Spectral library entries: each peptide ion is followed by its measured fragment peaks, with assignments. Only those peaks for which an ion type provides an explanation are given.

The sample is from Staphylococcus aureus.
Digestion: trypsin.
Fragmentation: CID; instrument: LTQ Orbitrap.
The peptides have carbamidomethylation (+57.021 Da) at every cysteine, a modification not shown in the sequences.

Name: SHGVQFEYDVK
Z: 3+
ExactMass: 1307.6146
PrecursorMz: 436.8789
mz: [246.182, 255.127, 328.661, 384.670, 393.182, 400.695, 509.247, 524.271, 532.228, 653.314, 800.381]
intensity: [151, 409, 206, 431, 999, 180, 331, 996, 316, 490, 540]
ion: ["y2", "b5(2+)", "b6(2+)", "b7-17(2+)", "b7(2+)", "y6(2+)", "b5", "y4", "b9(2+)", "y5", "y6"]
Estimated confidence: near certain, 99%

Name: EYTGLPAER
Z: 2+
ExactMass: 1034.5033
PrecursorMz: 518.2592
mz: [265.118, 275.103, 293.113, 304.162, 372.206, 375.200, 376.151, 394.162, 433.172, 472.252, 546.256, 564.266, 585.336, 642.357, 743.405]
intensity: [34, 13, 35, 12, 17, 13, 31, 17, 203, 999, 429, 71, 22, 53, 53]
ion: ["a2", "b2-18", "b2", "y2", "y7(2+)", "y3", "b3-18", "b3", "b4-18", "y4", "b5-18", "b5", "y5", "y6", "y7"]
Estimated confidence: near certain, 99%

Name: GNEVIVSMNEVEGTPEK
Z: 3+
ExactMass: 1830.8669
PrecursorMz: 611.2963
mz: [373.209, 400.183, 462.165, 474.256, 496.241, 501.740, 513.268, 531.279, 567.261, 595.308, 601.778, 651.805, 660.315, 716.855, 759.389, 766.387, 1002.472]
intensity: [301, 153, 94, 104, 101, 126, 273, 287, 161, 332, 230, 108, 999, 218, 177, 85, 165]
ion: ["y3", "b4", "int SMNE", "y4", "b5-17", "y9(2+)", "b5", "y5", "y10(2+)", "b6-17", "y11-18(2+)", "y12-17(2+)", "y6", "y13(2+)", "y7", "y14(2+)", "y9"]
Estimated confidence: near certain, 99%